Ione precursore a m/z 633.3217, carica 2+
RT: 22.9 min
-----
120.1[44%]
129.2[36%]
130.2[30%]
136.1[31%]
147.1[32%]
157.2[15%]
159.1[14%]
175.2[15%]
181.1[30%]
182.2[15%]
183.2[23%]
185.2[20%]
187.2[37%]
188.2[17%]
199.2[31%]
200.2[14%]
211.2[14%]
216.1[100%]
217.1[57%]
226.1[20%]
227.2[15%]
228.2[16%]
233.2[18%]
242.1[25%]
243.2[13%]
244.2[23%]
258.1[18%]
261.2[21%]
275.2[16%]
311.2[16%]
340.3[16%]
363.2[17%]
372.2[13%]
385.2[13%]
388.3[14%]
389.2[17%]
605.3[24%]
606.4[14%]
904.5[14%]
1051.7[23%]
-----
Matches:
  SQFLDDATLQK	99%
Modified residues: none | Elemental formula: C55H88N14O20 | Precursor mass error: -0.9 ppm | Matched intensity: 33% | Cleavages seen: 5 of 10 | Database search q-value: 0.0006 | From protein: Apolipophorins (LOC408961, A0A7M7SQ18) | Residues: 476-486 | Species: Apis mellifera | Observed mass: 1264.629 Da | Cleavage: one end was not made by the enzyme | Residues whose order the peaks leave open: S1-Q2, L4-T8
Assignments:
immonium F: 120.1
y1-18: 129.2
y1: 147.1
b2-17: 199.2
b2: 216.1
y2-17: 258.1
y2: 275.2
b3: 363.2
y3: 388.3

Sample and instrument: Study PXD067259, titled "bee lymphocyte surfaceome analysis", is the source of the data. Organism: Apis mellifera. The study maps the cell surface proteome (surfaceome) of honey bee hemocytes to catalogue proteins that mediate immune cell interactions. Hemocytes were shaved with trypsin to release surface peptides, which were analysed by shotgun proteomics alongside transcriptomics. Enzyme: trypsin. Instrument: Orbitrap Exploris 240; fragmentation: HCD. MS2 resolution: low (0.5 m/z tolerance).